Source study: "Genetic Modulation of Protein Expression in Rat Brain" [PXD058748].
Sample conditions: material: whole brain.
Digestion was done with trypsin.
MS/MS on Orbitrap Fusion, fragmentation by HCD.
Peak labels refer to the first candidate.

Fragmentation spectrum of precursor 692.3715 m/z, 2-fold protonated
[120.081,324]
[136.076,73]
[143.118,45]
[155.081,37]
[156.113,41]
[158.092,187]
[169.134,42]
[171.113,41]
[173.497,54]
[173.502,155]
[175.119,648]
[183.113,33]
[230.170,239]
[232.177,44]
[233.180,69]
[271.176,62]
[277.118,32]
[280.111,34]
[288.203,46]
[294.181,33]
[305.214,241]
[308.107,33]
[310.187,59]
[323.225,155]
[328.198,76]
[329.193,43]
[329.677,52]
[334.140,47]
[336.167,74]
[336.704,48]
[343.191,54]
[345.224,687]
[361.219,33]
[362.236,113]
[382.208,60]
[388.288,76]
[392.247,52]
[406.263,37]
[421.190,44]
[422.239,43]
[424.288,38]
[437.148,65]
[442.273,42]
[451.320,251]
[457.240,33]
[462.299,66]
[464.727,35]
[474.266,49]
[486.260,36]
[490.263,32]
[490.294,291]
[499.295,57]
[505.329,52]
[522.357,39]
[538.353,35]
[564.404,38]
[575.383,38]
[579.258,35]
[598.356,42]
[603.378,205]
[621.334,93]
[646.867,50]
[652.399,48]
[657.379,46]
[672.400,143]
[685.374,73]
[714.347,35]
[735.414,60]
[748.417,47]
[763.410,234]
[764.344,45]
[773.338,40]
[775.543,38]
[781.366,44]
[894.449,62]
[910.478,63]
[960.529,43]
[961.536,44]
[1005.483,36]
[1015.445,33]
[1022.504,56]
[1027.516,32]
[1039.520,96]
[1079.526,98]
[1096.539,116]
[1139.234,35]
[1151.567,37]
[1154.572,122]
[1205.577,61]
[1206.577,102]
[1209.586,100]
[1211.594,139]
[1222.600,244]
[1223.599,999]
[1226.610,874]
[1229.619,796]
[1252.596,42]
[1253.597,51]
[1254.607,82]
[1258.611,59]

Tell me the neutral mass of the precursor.
1382.728 Da, i.e. (m/z − 1.00728) × 2.

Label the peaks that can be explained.
120.081: imm F
158.092: y1-NH3
175.119: y1
271.176: y2-NH3
288.203: y2
305.214: whole tag
328.198: y3-NH3
334.140: int(FEG)
345.224: y3
362.236: b1
421.190: int(LC(cam)F)
437.148: int(C(cam)FE)
457.240: y4-NH3
462.299: a2
474.266: y4
490.294: b2
575.383: a3
603.378: b3
621.334: y5
735.414: a4
763.410: b4
764.344: y6-NH3
781.366: y6
894.449: y7
910.478: b5
1005.483: y8-NH3
1022.504: y8
1039.520: b6
1096.539: b7

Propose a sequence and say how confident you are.
(tmtpro)-GQLC(cam)FEGLR, 0.99

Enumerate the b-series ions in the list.
b1, b2, b3, b4, b5, b6 and b7.

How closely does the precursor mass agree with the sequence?
Compared with the calculated m/z (692.3723), the error amounts to -1.2 ppm.

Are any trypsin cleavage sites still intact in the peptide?
No site was missed.

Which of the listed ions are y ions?
y1, y2, y3, y4, y5, y6, y7 and y8.